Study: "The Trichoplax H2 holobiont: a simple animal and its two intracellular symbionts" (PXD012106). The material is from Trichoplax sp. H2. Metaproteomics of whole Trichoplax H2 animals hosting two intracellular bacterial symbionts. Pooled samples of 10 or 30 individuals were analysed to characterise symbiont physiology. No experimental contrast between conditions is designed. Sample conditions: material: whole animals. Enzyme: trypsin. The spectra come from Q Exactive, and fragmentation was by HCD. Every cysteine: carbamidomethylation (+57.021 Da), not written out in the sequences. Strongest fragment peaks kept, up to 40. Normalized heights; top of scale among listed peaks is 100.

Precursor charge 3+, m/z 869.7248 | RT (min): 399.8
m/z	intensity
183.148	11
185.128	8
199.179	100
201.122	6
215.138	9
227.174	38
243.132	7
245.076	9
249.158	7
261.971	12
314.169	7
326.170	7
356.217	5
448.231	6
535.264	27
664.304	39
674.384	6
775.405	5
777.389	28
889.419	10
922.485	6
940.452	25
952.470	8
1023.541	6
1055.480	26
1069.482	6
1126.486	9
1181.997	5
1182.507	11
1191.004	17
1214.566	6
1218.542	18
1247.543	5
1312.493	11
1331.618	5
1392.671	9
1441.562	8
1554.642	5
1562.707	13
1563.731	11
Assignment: IIEDDEDSKGSSLYDYLESCLR [0.90]
Formula: C110H171N27O44S
Calculated mass: 2606.1694 Da
Matched intensity: 75%
Bond coverage: 13 of 21
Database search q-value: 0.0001
From protein: Coatomer subunit gamma (TRIADDRAFT_55337, B3RUL7)
Position in protein: 240-261
Neutral mass: 2606.153 Da
Residues the ladder does not order: D4-D7, S8-K9, G10-S12, C20-R22
Interpreted peaks:
183.148	11	unknown
185.128	8	unknown
199.179	100	a2
201.122	6	int SL
215.138	9	int IE-CO
227.174	38	b2
243.132	7	int IE
245.076	9	int ED
249.158	7	unknown
261.971	12	unknown
314.169	7	unknown
326.170	7	unknown
356.217	5	b3
448.231	6	y3
535.264	27	y4
664.304	39	y5
674.384	6	unknown
775.405	5	unknown
777.389	28	y6
889.419	10	y15++
922.485	6	unknown
940.452	25	y7
952.470	8	unknown
1023.541	6	unknown
1055.480	26	y8
1069.482	6	unknown
1126.486	9	y19++
1181.997	5	y20-H2O++
1182.507	11	y20-H2O++ iso1
1191.004	17	y20++
1214.566	6	unknown
1218.542	18	y9
1247.543	5	y21++
1312.493	11	unknown
1331.618	5	y10
1392.671	9	unknown
1441.562	8	unknown
1554.642	5	unknown
1562.707	13	y13
1563.731	11	unknown